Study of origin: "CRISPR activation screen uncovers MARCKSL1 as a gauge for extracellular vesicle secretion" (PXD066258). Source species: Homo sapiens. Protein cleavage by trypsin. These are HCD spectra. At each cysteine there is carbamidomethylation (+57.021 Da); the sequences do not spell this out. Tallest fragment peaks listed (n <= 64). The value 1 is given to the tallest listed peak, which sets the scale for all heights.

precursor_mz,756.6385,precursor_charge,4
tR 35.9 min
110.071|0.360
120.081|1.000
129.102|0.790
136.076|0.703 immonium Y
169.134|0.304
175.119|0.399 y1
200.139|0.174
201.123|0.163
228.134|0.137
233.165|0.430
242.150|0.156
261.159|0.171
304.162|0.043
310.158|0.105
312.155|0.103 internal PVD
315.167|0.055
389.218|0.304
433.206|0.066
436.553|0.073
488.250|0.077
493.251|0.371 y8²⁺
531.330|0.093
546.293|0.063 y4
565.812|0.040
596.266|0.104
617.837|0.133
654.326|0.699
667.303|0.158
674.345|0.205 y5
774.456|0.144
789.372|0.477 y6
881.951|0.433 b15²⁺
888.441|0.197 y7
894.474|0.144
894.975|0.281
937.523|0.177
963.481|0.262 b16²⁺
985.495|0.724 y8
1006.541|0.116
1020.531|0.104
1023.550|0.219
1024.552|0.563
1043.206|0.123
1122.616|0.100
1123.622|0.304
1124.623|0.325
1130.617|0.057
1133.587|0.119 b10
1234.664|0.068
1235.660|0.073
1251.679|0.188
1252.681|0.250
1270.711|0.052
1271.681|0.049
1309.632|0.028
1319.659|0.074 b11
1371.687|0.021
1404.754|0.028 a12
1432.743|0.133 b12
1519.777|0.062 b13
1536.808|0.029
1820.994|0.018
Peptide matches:
- AMSRPILYSNWLSKDYIPVDQEELR | confident, 99%
Modifications: none | Molecular formula: C136H211N35O41S | Mass error: +0.9 ppm | Explained intensity: 32% | Backbone bonds with an ion: 12 of 24 | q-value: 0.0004 | Source protein: Cytoplasmic dynein 1 heavy chain 1 (DYNC1H1, Q14204) | Observed mass: 3022.525 Da | Order taken from the database: A1-N10, K14-D15, E22-L24